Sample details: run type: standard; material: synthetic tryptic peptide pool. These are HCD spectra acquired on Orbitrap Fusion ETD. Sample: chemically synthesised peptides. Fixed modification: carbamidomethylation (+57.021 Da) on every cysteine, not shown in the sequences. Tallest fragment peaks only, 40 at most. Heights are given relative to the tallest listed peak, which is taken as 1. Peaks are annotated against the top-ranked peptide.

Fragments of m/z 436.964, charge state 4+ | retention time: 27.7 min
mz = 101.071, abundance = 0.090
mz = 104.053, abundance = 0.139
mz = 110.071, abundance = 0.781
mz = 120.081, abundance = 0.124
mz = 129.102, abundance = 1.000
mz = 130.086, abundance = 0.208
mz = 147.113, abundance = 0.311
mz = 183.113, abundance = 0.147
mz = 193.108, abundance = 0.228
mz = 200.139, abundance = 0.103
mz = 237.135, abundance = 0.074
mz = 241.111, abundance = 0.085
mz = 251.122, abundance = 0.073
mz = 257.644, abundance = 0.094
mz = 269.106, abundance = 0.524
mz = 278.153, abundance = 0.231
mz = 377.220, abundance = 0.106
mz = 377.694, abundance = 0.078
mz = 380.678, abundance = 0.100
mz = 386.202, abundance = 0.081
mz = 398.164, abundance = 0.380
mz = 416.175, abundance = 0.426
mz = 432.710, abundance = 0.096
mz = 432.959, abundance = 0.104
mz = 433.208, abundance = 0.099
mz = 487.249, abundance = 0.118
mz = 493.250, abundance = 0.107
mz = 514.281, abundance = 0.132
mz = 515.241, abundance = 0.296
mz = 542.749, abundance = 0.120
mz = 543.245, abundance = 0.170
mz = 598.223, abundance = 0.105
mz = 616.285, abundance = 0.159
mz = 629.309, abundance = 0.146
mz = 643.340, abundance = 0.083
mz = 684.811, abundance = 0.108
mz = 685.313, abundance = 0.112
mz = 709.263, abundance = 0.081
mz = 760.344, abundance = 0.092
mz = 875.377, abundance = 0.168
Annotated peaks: y1-H2O = 129.10; imm H = 110.07; b2 = 269.11; b3 = 416.18; b3-H2O = 398.16; y1 = 147.11; b4 = 515.24; y2 = 278.15; y1-NH3 = 130.09; y9-NH3++ = 543.25; y7 = 875.38; b10++ = 616.29; y5 = 629.31; imm M = 104.05; y4 = 514.28; imm F = 120.08; y9-H2O++ = 542.75; a4 = 487.25; b11++ isotope = 685.31; b11++ = 684.81; b8++ = 493.25; y3 = 377.22; precursor-NH3++++ isotope = 432.96; y6++ = 380.68; precursor-NH3++++ 2nd isotope = 433.21; precursor-NH3++++ = 432.71; y4++ = 257.64; y6 = 760.34; imm Q = 101.07; a2 = 241.11; b5 = 643.34; b6++ = 386.20; int. HV = 237.14
Candidates:
1. HMFVKQVDMDHVMK (confident)
Chemical formula: C76H121N21O20S3 | Bond coverage: 12 of 13 | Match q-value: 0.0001 | Precursor neutral mass: 1743.827 Da